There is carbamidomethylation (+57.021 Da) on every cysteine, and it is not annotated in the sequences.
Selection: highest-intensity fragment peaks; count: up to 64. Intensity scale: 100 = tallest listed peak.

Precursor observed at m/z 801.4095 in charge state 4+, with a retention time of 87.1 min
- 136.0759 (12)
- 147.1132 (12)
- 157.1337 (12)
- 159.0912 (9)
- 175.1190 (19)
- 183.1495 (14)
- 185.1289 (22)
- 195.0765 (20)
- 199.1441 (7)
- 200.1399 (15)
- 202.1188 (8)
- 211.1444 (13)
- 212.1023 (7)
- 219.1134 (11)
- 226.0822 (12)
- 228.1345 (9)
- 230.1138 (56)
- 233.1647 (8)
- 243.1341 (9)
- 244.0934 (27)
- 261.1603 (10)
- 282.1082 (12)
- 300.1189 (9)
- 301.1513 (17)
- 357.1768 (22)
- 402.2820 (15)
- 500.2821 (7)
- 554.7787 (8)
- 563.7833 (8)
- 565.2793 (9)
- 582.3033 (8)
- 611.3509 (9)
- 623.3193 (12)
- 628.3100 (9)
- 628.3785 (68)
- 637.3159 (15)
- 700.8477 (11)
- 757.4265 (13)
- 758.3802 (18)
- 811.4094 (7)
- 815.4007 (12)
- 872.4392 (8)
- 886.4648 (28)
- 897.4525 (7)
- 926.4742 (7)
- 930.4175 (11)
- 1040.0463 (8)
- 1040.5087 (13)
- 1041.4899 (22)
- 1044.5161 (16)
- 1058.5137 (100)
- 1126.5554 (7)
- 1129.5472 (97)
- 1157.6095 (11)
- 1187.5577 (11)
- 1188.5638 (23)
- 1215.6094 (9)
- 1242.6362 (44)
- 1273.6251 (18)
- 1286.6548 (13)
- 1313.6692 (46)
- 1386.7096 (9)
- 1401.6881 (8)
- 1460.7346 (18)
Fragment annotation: y1 at 147.1132, internal-AL-CO at 157.1337, internal-AL at 185.1289, internal-NL-CO at 200.1399, a2 at 202.1188, b2-H2O at 212.1023, internal-FA at 219.1134, internal-EN-H2O at 226.0822, internal-NL at 228.1345, b2 at 230.1138, internal-FI-CO at 233.1647, internal-IE at 243.1341, internal-EN at 244.0934, internal-FI at 261.1603, b3 at 301.1513, internal-IEN at 357.1768, y3 at 402.2820, b10-H2O^2+ at 554.7787, b10^2+ at 563.7833, y10^2+ at 565.2793, y5-NH3 at 611.3509, b11-H2O^2+ at 628.3100, y5 at 628.3785, b11^2+ at 637.3159, y6 at 757.4265, b13^2+ at 758.3802, b7 at 811.4094, b14^2+ at 815.4007, y7 at 886.4648, y9-H2O at 1040.5087, y9-NH3 at 1041.4899, y9 at 1058.5137, b10 at 1126.5554, y10 at 1129.5472, y11 at 1242.6362, b11 at 1273.6251, y12 at 1313.6692, b12 at 1386.7096, y13 at 1460.7346
Peptide call: TQALM[+15.9949]LHIDSFIENLFALAGDEEPEVRK
How sure: 0.99
Alternatives: none in contention
PTMs: oxidation on M5 | Elemental formula: C142H224N36O46S | Calculated monoisotopic mass: 3201.6016 Da | Intensity explained: 75% | Protein match: Transportin-1 (TNPO1, Q92973) | Position in protein: 214-241 | Species: Homo sapiens | Neutral mass: 3201.609 Da | Order not fixed by the main ion series: T1-Q2, L4-H7, I8-S10, G20-D21, P24-E25, V26-R27

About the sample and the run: organism=Homo sapiens. Sample details: clinical group: histologically normal; time: fetal; material: gut; extract: SDS-PAGE gel protein fractionation; method: gel fractionation, LTQ Orbitrap Velos; fraction: 08. The proteins were cleaved with trypsin. Fragmented by HCD.